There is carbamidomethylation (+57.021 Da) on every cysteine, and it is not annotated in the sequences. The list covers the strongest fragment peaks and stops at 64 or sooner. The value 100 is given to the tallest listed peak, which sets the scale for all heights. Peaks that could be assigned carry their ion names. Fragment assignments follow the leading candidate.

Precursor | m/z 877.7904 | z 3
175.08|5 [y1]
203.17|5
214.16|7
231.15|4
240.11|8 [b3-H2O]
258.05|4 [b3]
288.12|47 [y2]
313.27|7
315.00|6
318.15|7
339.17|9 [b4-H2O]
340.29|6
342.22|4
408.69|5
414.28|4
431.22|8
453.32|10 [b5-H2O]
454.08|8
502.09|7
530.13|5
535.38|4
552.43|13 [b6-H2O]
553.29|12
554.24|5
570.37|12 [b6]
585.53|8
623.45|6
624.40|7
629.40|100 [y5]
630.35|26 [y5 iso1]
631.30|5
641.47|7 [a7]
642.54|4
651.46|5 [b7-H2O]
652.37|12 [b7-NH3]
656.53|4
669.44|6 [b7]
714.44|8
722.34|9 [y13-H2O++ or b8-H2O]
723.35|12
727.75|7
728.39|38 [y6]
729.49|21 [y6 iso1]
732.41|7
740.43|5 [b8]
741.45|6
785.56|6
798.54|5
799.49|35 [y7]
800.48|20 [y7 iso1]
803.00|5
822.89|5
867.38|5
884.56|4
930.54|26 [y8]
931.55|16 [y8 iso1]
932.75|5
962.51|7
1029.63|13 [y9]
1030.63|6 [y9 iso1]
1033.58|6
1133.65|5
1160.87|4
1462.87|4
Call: GVTVNVVAPGYIATEMVMAVPEDIR
Reliability: confident
Precursor mass error: +1.7 ppm | Bond coverage: 11 of 24 | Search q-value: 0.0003 | Precursor neutral mass: 2630.349 Da | Residues whose order the peaks leave open: G1-T3, V4-V6, P9-M16, P21-D23

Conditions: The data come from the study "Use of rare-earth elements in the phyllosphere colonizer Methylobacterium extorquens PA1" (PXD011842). The sample is from Methylorubrum extorquens PA1. Experimental condition: strain: PA1; material: bacterial cells. The proteins underwent trypsin digestion. The fragmentation method was HCD, and the measurements were made on Orbitrap Fusion. Fragment tolerance: 0.5 m/z.